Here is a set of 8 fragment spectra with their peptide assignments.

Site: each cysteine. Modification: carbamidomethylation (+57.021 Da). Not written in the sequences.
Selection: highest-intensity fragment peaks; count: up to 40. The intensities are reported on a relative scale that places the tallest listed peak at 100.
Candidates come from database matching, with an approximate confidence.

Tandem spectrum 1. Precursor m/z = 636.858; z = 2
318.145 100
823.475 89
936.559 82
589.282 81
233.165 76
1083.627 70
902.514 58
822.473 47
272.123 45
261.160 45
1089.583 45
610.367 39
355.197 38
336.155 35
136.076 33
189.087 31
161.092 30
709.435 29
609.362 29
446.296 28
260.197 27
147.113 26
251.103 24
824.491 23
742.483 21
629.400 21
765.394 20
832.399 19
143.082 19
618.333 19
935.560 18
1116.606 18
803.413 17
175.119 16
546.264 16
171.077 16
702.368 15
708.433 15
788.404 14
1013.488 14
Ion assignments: y1 = 175.119; b3 = 272.123; y5 = 629.400; y6 = 742.483; y7 = 902.514; y9 = 1116.606
Hits:
1) GVDVCIVLLER (90%)
Calculated mass: 1271.6908 Da | Neutral mass: 1271.701 Da

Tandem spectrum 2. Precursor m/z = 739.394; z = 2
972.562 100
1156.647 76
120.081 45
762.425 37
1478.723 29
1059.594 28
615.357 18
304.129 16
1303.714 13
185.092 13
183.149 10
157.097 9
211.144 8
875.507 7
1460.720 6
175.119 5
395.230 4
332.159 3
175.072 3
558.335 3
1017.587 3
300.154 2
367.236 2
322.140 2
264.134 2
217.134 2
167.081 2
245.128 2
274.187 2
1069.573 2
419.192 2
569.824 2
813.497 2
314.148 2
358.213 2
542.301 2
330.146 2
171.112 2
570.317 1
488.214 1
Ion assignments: immonium F = 120.081; int. PS-CO = 157.097; int. PS-H2O = 167.081; b2 = 175.072; y1 = 175.119; int. PI-CO = 183.149; int. PS = 185.092; int. PI = 211.144; int. FP-CO = 217.134; int. FP = 245.128; y2 = 274.187; b3-H2O = 304.129; int. SFP-H2O = 314.148; b3 = 322.140; int. SFP = 332.159; int. PIF = 358.213; int. PSPI = 395.230; b4 = 419.192; b5-H2O = 488.214; int. PSPIF = 542.301; y5 = 558.335; y11-H2O++ = 569.824; y11-NH3++ = 570.317; y6 = 615.357; y7 = 762.425; y8 = 875.507; y9 = 972.562; y10 = 1059.594; y11 = 1156.647; y12 = 1303.714
Hits:
1) SSFPSPIFGGNLVR (99%)
Calculated mass: 1476.7725 Da | Neutral mass: 1476.773 Da

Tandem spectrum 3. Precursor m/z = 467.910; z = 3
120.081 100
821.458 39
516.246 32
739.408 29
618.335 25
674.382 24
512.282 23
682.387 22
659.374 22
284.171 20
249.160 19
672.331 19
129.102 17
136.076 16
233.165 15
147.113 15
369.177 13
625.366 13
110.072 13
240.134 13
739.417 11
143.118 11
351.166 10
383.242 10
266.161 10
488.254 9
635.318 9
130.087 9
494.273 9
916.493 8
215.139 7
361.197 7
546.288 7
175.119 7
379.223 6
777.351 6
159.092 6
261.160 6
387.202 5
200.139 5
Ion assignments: immonium H = 110.072; immonium F = 120.081; y1-H2O = 129.102; y1-NH3 = 130.087; y1 = 147.113; b2 = 240.134; y2-H2O = 266.161; y2 = 284.171; b3-H2O = 351.166; b3 = 369.177; y3 = 383.242; y4-H2O = 494.273; y4 = 512.282; b4 = 516.246; y5 = 625.366; y6 = 682.387; y7 = 739.408; b7 = 777.351
Hits:
1) (pyro)-QKEFFGGLEVHK (99%)
Calculated mass: 1400.7089 Da | Neutral mass: 1400.708 Da

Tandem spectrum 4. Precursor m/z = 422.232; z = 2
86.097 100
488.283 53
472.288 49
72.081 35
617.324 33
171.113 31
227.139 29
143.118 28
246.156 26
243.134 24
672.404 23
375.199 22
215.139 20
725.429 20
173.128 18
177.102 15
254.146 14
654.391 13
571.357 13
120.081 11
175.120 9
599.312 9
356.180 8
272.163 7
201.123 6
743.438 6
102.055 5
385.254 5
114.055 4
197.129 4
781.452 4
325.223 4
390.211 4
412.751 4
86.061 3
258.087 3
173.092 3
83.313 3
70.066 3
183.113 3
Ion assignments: a1 = 86.061; immonium L/I = 86.097; immonium E = 102.055; b1 = 114.055; y1 = 175.120; int. LE-CO = 215.139; b2 = 227.139; int. LE = 243.134; y2 = 246.156; b3 = 356.180; y3 = 375.199; y4 = 488.283; y5-H2O = 599.312; y5 = 617.324
Hits:
1) (ac)-ALEIEAR (99%)
Calculated mass: 842.4498 Da | Neutral mass: 842.449 Da

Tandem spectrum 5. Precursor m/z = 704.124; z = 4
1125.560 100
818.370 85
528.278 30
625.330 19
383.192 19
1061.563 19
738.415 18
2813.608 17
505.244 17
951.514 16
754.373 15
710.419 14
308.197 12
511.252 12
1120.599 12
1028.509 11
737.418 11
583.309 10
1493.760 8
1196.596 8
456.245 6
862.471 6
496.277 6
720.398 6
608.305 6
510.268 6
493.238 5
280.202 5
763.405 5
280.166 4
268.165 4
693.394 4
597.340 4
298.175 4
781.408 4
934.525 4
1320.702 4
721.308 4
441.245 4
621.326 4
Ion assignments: int. PVA = 268.165; int. ISP-H2O = 280.166; int. ISP = 298.175; int. PIP = 308.197; int. PVAD = 383.192; y4-CH4SO = 441.245; int. PVADI = 496.277; y4 = 505.244; b6-H2O = 510.268; b6-NH3 = 511.252; b6 = 528.278; int. PVADIS = 583.309; b7-NH3 = 608.305; int. PPIPSE = 621.326; b7 = 625.330; a8 = 710.419; b8-H2O = 720.398; b8 = 738.415; y7-CH4SO = 754.373; y7 = 818.370; y9 = 1028.509; y10-CH4SO = 1061.563; b12 = 1120.599; y10 = 1125.560; y11 = 1196.596; y14 = 1493.760
Hits:
1) IGAATNPIPVADISPTVAPPIPSEPM(ox)NK (90%)
Calculated mass: 2812.4681 Da | Neutral mass: 2812.467 Da

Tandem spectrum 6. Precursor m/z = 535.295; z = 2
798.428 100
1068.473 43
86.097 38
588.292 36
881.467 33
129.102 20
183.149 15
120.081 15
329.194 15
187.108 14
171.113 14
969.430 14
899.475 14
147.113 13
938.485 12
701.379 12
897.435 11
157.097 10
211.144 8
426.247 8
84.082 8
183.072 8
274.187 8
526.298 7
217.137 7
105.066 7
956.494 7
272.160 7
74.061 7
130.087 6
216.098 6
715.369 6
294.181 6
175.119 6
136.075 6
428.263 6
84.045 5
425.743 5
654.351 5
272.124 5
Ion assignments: immonium T = 74.061; immonium L/I = 86.097; b2 = 171.113; y1 = 175.119; int. PI-CO = 183.149; int. PI = 211.144; b3 = 272.160; y3 = 329.194; y4 = 428.263; y5 = 588.292; y6 = 701.379; y7 = 798.428; y8-H2O = 881.467; y8 = 899.475; y9-H2O = 938.485; y9 = 956.494
Hits:
1) IGTPICVPGR (99%)
Calculated mass: 1068.5750 Da | Neutral mass: 1068.575 Da

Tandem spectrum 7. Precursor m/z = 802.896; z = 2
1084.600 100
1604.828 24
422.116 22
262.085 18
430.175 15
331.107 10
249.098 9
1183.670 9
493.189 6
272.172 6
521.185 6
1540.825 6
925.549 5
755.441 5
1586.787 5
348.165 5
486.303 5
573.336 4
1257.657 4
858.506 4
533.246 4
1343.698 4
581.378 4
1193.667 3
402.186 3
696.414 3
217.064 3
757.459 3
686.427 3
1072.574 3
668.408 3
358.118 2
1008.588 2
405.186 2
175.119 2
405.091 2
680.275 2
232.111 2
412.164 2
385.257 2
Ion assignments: y1 = 175.119; b2 = 262.085; b3-CH4SO = 358.118; b3-NH3 = 405.091; b3 = 422.116; y4 = 486.303; a4 = 493.189; b4 = 521.185; y5 = 573.336; y6-H2O = 668.408; y6 = 686.427; y7 = 757.459; y8 = 858.506; y10 = 1084.600; y11 = 1183.670; y12 = 1343.698
Hits:
1) M(ox)NCVPETALSPITR (99%)
Calculated mass: 1603.7698 Da | Neutral mass: 1603.777 Da

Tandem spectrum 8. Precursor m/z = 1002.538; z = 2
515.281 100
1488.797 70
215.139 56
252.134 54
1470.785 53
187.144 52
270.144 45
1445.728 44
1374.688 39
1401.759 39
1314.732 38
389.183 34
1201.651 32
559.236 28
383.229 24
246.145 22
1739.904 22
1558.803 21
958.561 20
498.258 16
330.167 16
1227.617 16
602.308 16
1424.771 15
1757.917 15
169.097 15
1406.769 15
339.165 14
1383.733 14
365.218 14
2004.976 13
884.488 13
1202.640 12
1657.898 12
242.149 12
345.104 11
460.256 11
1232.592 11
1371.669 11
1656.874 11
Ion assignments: y8 = 884.488; y11 = 1227.617; y12 = 1374.688; y13 = 1445.728; y14 = 1558.803
Hits:
1) FAVGALAFDEVSTAVEHLK (90%)
Calculated mass: 2003.0364 Da | Neutral mass: 2003.061 Da

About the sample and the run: The sample was taken from Arabidopsis thaliana. Proximity labeling (TurboID) was used to identify proteins near the glutaredoxin-like protein ROXY9/CEPD in Arabidopsis roots, to understand how CEPDs activate nitrogen starvation response genes through TGA1/TGA4 transcription factors. Roots from UBQ10:HA2-TurboID-ROXY9 lines (cepd quadruple mutant background) and a UBQ10:HA2-TurboID control line, grown under full-nutrition or full-to-low nitrogen transfer regimes, were biotin-labeled in 4 independent experiments. Digestion of the proteins employed trypsin. Instrument: Q Exactive HF. The peak lists were processed by MaxQuant, which moves fragments of known charge to their 1+ m/z.